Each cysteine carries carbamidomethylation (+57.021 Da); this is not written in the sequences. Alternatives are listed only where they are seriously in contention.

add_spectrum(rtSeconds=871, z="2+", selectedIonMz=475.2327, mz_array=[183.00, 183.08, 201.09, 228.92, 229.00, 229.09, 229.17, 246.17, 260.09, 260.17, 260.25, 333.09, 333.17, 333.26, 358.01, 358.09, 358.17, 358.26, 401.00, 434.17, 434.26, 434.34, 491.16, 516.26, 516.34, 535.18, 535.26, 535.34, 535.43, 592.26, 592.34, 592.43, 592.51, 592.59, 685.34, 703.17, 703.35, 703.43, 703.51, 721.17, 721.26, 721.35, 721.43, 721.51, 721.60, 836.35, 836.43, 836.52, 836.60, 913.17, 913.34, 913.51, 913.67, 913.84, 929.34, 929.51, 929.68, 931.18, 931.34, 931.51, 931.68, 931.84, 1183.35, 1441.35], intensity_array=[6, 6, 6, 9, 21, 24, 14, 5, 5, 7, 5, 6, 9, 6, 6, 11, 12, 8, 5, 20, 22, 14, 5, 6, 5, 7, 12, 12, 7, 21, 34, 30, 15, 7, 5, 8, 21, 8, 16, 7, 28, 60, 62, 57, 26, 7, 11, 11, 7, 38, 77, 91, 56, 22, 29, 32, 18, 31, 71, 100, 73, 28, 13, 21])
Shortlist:
1) LDEGTTSAR (90%)
Modifications: none
Bond coverage: 7 of 8
Protein match: Glycerol kinase (glpK, Q6MTY7)
Protein positions: 11-19
Termini: one end was not made by the enzyme
Order not fixed by the main ion series: A8-R9
Fragment matches:
- 201.09: a2
- 229.09: b2
- 246.17: y2
- 333.17: y3
- 358.17: b3
- 434.26: y4
- 516.26: b5
- 535.26: y5
- 592.34: y6
- 703.35: y7-H2O
- 721.43: y7
- 836.43: y8

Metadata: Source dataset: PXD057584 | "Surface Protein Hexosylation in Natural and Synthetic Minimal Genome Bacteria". The study covers Mycoplasmoides genitalium G37 and Mycoplasma mycoides subsp. capri str. GM12. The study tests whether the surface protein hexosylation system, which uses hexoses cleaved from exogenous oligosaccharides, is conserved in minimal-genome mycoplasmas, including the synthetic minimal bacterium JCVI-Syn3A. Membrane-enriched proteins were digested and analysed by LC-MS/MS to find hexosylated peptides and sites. Sample conditions: strain: JCVI-Syn3A; material: membrane-enriched cell fraction; genotype: synthetic minimal genome; medium: SP4 medium with 3 mg/mL maltose; time: stationary phase; extract: trypsin/Lys-C digest, C18 cleanup. The protease here was trypsin. The mass spectrometer was LTQ Orbitrap Velos Pro. Fragment m/z values are accurate only to about 0.5.